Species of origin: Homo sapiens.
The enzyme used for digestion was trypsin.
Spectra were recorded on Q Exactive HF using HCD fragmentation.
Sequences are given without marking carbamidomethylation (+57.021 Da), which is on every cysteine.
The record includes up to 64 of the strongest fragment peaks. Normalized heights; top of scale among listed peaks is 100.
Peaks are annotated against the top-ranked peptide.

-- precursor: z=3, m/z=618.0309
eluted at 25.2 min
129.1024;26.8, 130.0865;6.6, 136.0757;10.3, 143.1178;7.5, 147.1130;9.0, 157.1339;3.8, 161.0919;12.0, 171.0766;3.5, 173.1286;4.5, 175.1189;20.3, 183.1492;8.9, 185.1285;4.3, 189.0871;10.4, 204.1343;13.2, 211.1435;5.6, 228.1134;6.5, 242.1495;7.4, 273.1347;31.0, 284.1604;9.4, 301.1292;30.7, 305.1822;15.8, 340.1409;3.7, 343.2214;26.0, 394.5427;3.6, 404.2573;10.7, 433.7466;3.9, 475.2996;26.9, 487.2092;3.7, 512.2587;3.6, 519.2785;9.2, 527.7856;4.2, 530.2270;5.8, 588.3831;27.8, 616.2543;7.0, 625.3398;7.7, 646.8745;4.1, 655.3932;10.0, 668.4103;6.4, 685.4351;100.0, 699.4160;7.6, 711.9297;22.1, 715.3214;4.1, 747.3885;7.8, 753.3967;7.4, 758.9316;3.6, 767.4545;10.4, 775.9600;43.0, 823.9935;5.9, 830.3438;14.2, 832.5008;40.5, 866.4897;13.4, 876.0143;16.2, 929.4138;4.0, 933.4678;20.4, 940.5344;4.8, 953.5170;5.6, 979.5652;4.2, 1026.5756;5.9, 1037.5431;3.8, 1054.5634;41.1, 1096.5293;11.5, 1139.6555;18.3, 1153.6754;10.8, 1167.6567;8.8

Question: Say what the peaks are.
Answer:
y1+ +R: 175.1189
y3+ +TK: 404.2573
y4+ +A: 475.2996
y5+ +L: 588.3831
y6+ +P: 685.4351
y6++: 343.2214
y11+: 1153.6754
y12++ +R: 655.3932
y13++ +I: 711.9297
y14++ +Q: 775.9600
y15++ +L: 832.5008
y16++ +S: 876.0143
b2+ +TS: 189.0871
b6+: 699.4160
b10+: 1054.5634
b10++: 527.7856
b11+ +L: 1167.6567
y6-NH3+: 668.4103
y12-NH3++: 646.8745
y15-NH3++: 823.9935
b2-H2O+: 171.0766
b3-H2O+: 284.1604
b10-NH3+: 1037.5431
a2+: 161.0919
a10+: 1026.5756
a11+: 1139.6555
internal LA-CO: 157.1339
internal LP-CO: 183.1492
internal LA: 185.1285
internal LP: 211.1435
internal LQ: 242.1495

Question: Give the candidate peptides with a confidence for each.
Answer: TSLQIRPSGNLPLATKR
Chance of being right: 99%
Runners-up: n/a

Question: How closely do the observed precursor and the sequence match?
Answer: A theoretical m/z of 618.0303 puts the error at +1.0 ppm.

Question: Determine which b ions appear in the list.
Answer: b2, b6, b10 and b11.

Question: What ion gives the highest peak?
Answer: The peak at m/z 685.4351 comes from y6+, that is, the last 6 residues (PLATKR), charge 1+.

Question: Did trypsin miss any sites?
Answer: 1, namely after K16.